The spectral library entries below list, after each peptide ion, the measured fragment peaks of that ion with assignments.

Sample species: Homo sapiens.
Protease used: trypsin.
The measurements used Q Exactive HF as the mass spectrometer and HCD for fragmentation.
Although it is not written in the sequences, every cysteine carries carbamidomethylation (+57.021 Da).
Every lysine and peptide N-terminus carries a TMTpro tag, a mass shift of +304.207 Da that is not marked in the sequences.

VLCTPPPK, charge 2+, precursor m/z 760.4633
110.072 23
167.118 16 internal PP-CO
173.150 12
179.170 12
195.113 27 internal PP
199.108 10 internal TP
213.085 20
230.171 122
232.177 18
233.181 62
248.194 12
290.184 11
304.231 16
305.215 159 whole tag
323.216 18
335.216 12
344.222 10
371.743 24 y4++
376.288 209 a1
387.237 10
388.288 34
390.304 22
392.250 12
404.283 471 b1
418.299 59
451.320 160 y1
458.170 14
484.289 12
488.302 13
489.304 18
489.372 20 a2
513.317 22
517.368 217 b2
546.846 10
548.374 303 y2
581.344 56
584.353 27
585.355 59
586.392 36
587.359 59
627.419 12 y3-H2O
643.408 15
644.424 13
645.427 493 y3
649.404 58 a3
677.398 250 b3
687.439 65
724.469 13 y4-H2O
734.416 69
738.449 17
741.479 19
742.480 999 y4
750.451 99 a4
778.447 331 b4
784.494 11
831.476 13
843.527 75 y5
857.487 12 b5-H2O
875.474 12
931.522 11
1003.558 36 y6
1092.688 37
1116.641 51 y7
1163.725 11
1290.756 17
1291.767 18
1358.782 67
1359.784 90
1362.796 81
1363.797 106
1364.801 109
Confidence: 99%

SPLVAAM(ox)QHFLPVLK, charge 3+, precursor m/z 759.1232
101.072 53 imm Q
110.072 999 imm H
110.076 34
169.134 49 internal PV-CO
173.150 45
197.129 76 internal PV
211.144 54 internal PL
220.120 63
221.104 88
230.171 220
233.181 100
238.129 35 internal QH-CO
249.098 34
257.140 78 internal HF-CO
266.126 46 internal QH
276.101 61 internal M(ox)Q
285.135 112 internal HF
290.117 41 internal AAM(ox)
303.261 34
303.281 33
305.215 188 whole tag
310.213 70 internal PLV
347.139 41 internal AM(ox)Q
351.230 135
364.252 57 a1
380.209 106
380.768 31 y4++
385.167 30
386.748 205
388.289 90
392.246 439 b1
398.220 40 internal HFL
413.194 45 internal QHF
418.301 36
422.267 221
450.318 39
451.321 770 y1
452.289 31 internal PLVAA
456.318 32
463.786 53
468.279 62
472.299 33
481.309 44
495.785 63
527.815 35
531.363 38
539.317 49
548.375 43
564.405 598 y2
574.346 66
574.391 60 a3
582.346 98
587.336 34
596.345 251
602.385 287 b3
605.409 73
605.834 50
606.346 93
614.347 334
619.839 39
628.345 404 b9++
655.882 169
663.474 132 y3
669.881 248
673.457 100 a4
679.369 34
687.882 314
693.447 50
701.453 424 b4
701.879 298 b10++
725.396 36
726.420 92
726.924 109
737.789 52 prec-CH4SO+++
742.512 32 y4-H2O
744.423 40
772.492 350 b5
824.468 34
843.529 418 b6
873.612 528 y5
926.570 157 b7-CH4SO
943.591 60
990.562 140 b7
1007.587 35
1020.684 243 y6
1026.113 44
1028.618 52
1029.128 80
1054.625 287 b8-CH4SO
1057.608 35
1058.123 40
1060.617 102
1118.621 239 b8
1157.737 64 y7
1297.720 36
1356.789 53
1357.776 64
1361.792 59
1362.800 171
1904.109 32
Confidence: 99%

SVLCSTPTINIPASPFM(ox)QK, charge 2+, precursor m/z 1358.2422
105.832 27
136.181 23
179.170 32
199.108 33 internal TP
230.171 103
233.181 180
256.129 33 internal PAS
277.220 26
294.181 24
305.215 168 whole tag
364.252 40 a1
374.236 33
388.288 72
391.243 23
392.166 34 internal PFM(ox)
392.247 478 b1
426.235 120 internal PTIN
450.318 26
451.321 444 y1
463.321 145 a2
473.305 89 b2-H2O
490.309 31
491.315 567 b2
500.251 23 internal PASPF
511.325 36
520.222 23 internal PFM(ox)Q
521.310 23
539.320 88 internal PTINI
561.370 32 y2-H2O
562.353 82 y2-NH3
576.405 88 a3
579.379 280 y2
583.291 23
603.397 37
604.400 643 b3
662.417 284 y3-CH4SO
673.421 71
711.346 30
726.415 134 y3
736.436 144 a4
746.409 27
760.454 67
764.431 469 b4
775.346 35
809.485 42 y4-CH4SO
823.469 93 a5
833.453 127 b5-H2O
851.464 423 b5
890.472 72
905.537 33
906.539 746 y5-CH4SO
908.479 121
916.490 45
922.505 25
924.517 221 a6
929.487 23
934.500 437 b6-H2O
951.509 38
952.511 894 b6
970.537 489 y5
975.567 29
993.572 272 y6-CH4SO
1000.524 43
1007.543 31
1057.569 186 y6
1064.627 42
1065.510 31
1106.586 39
1122.619 47 a8
1128.605 36 y7
1132.601 71 b8-H2O
1143.652 51
1144.640 45
1150.611 241 b8
1160.659 41
1161.661 999 y8-CH4SO
1207.647 44 y8-H2O
1208.635 29 y8-NH3
1210.634 25
1219.671 28
1224.656 26
1225.659 722 y8
1235.700 65 a9
1245.687 94 b9-H2O
1263.696 189 b9
1274.745 83 y9-CH4SO
1317.730 26
1326.244 41 prec-CH4SO++
1338.742 52 y9
1349.741 55 a10
1377.739 385 b10
1388.789 99 y10-CH4SO
1446.821 39
1452.788 72 y10
1462.831 46 a11
1473.812 23
1490.824 289 b11
1699.974 92 y13-CH4SO
1745.947 30 b14
1763.974 52 y13
Confidence: 99%